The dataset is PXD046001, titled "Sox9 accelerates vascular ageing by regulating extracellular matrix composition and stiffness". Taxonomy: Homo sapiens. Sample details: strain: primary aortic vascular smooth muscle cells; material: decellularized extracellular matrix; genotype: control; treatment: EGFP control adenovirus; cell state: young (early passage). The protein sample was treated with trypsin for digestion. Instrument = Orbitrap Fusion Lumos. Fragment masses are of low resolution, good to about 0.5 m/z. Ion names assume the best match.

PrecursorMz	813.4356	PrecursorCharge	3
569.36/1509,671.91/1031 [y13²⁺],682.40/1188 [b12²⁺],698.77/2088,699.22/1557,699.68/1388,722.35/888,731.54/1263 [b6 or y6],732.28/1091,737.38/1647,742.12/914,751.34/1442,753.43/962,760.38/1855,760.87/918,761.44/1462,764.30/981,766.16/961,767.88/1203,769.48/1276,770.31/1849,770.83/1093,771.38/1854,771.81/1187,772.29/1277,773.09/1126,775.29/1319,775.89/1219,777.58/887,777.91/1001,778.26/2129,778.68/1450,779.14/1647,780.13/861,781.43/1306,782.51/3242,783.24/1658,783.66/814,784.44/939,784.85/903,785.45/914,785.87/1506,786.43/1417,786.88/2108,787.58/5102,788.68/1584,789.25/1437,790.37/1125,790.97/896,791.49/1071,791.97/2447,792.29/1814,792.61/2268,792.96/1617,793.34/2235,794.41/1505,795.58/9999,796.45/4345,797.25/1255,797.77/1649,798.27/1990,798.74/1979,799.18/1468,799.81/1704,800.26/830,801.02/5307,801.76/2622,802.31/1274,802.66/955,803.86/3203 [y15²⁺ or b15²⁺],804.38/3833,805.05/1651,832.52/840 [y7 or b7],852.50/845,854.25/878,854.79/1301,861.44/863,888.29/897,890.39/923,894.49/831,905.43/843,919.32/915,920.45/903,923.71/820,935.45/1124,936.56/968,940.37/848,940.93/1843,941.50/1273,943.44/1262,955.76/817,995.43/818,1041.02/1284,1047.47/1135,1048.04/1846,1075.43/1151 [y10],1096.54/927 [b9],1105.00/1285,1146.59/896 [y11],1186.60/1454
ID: VKQYLVTYTPVAGGETQEVTVR
Posterior probability: 90%
PTMs: none
Elemental formula: C109H176N28O35
Calculated monoisotopic mass: 2437.2853 Da
Precursor mass error: -0.1 ppm
Cleavages seen: 3 of 21